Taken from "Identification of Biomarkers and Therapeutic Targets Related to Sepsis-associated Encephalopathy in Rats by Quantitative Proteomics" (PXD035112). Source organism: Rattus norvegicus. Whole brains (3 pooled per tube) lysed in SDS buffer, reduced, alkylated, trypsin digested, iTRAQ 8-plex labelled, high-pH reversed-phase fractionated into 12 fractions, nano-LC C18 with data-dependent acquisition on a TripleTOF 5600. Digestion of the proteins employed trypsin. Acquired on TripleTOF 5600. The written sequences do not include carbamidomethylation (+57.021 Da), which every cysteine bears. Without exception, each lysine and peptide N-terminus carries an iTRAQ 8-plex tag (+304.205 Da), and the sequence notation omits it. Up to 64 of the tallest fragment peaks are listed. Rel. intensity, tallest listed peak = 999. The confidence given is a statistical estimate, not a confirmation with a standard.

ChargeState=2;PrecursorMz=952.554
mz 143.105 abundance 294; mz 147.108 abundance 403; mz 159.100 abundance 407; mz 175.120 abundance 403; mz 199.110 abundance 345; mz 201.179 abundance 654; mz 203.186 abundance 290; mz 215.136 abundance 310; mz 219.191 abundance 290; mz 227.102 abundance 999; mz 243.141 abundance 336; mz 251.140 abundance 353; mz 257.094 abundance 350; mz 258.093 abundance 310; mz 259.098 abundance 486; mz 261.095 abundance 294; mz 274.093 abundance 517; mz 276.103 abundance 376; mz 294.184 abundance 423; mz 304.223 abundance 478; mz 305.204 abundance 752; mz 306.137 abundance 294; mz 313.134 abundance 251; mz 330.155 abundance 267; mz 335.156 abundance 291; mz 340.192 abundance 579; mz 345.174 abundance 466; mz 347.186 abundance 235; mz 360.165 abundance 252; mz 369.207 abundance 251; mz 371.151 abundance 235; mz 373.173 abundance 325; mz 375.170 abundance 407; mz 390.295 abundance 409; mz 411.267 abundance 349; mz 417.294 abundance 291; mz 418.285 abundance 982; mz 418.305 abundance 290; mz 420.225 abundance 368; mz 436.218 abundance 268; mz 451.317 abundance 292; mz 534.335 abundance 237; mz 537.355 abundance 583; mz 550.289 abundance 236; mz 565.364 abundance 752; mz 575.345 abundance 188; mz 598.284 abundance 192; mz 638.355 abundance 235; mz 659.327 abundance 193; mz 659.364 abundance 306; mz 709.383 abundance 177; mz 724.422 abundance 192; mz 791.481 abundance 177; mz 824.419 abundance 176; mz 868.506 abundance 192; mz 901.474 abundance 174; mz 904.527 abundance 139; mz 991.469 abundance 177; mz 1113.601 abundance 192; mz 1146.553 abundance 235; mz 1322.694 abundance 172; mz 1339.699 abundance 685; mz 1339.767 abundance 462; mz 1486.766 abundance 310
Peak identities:
y1+ 175.120
y7+ 901.474
y9+ 1113.601
y11+ 1339.699
y12+ 1486.766
b1+ 418.285
b2+ 565.364
b5+ 904.527
y11-NH3+ 1322.694
a1+ 390.295
a2+ 537.355
Sequence: LFPELVLEQQLDR (confidence 90%)
Formula: C80[13C]7H142N21[15N]O25
Monoisotopic mass: 1903.0722 Da
Protein: Protocadherin gamma-C5 (Pcdhgc5, C6JUM5)
Residues: 190-202
Species: Rattus norvegicus
Measured neutral mass: 1903.093 Da
Order taken from the database: P3-E4, L7-D12